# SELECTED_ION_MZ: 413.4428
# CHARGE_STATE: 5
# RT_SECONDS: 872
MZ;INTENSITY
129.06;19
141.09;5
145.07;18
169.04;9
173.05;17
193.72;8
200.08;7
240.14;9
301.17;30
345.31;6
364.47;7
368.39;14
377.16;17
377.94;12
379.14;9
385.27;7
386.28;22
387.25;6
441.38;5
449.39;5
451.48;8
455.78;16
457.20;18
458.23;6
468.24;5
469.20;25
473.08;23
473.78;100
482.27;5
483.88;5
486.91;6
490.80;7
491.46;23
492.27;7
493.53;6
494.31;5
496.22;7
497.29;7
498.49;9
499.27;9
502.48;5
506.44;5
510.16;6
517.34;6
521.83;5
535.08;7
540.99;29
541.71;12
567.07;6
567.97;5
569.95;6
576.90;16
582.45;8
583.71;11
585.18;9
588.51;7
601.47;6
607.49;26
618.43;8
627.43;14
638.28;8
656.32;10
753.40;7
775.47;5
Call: TAAAKPAAKTAAEKPAAKPAAK 99%
Molecular formula: C91H159N27O27
Precursor error: -5.9 ppm
Share of listed intensity explained: 30%
Bonds covered: 10 of 21
Source protein: Polyhydroxyalkanoate granule-associated protein GA2 (PP_5007, Q88D21)
Position in protein: 178-199
Taxon: Pseudomonas putida
Residues the ladder does not order: T1-A2, A4-K9, A12-K14, P19-K22
Marked peaks:
m/z 129.06: y1-H2O
m/z 145.07: a2 or y3(2+)
m/z 173.05: b2
m/z 193.72: y4(2+)
m/z 200.08: y2-H2O
m/z 377.16: y8(2+)
m/z 386.28: y4
m/z 387.25: y4 isotope
m/z 496.22: y5-H2O
m/z 541.71: y11(2+)
m/z 576.90: y12(2+)
m/z 585.18: y6
m/z 607.49: y19(3+)
m/z 627.43: y13(2+)
m/z 638.28: y7-H2O
m/z 656.32: y7
m/z 753.40: y8
m/z 775.47: b17(2+)

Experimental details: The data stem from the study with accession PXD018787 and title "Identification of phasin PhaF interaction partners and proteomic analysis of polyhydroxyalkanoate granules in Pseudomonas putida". Biological source: Pseudomonas putida KT2440. The sample: strain: KT2440; material: soluble cell lysate, Ni-Sepharose eluate; treatment: His6-PhaF bait pull-down; medium: M63 nitrogen-limited minimal medium with 15 mM sodium octanoate; time: 24 hours; extract: Ni-Sepharose affinity elution. The digestion used trypsin. The instrument in this experiment was LTQ Orbitrap Velos; ions were fragmented by CID. Fragment masses are of low resolution, good to about 0.5 m/z.